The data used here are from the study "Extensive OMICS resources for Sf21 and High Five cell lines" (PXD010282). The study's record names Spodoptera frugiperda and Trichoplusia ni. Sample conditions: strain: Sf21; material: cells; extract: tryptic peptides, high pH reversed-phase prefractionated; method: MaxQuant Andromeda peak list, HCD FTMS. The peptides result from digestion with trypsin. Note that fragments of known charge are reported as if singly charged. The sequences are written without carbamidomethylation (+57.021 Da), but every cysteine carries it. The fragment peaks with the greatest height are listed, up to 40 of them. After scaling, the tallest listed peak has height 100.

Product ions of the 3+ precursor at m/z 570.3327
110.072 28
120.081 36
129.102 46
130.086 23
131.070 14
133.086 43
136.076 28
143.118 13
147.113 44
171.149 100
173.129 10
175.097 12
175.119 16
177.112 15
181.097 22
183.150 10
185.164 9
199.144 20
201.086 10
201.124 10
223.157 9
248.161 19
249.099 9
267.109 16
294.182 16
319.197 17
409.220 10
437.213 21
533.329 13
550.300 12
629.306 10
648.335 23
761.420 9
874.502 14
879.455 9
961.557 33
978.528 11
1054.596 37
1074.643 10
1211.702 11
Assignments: 147.113 [y1 +K]; 248.161 [y2 +T]; 319.197 [y3 +A]; 533.329 [y5 +TL]; 961.557 [y9]; 1074.643 [y10 +I]; 1211.702 [y11 +H]; 199.144 [b2 +VV]; 129.102 [y1-H2O]; 130.086 [y1-NH3]; 171.149 [a2]; 437.213 [internal-GIEH]; 110.072 [Imm-H]
Suggested sequence: VVGIEHISELVTLATK
Est. probability: 99%
Elemental formula: C77H133N19O24
Monoisotopic mass: 1707.9771 Da
Intensity explained: 47%
Residues the ladder does not order: G3-E5, S8-V11, T12-L13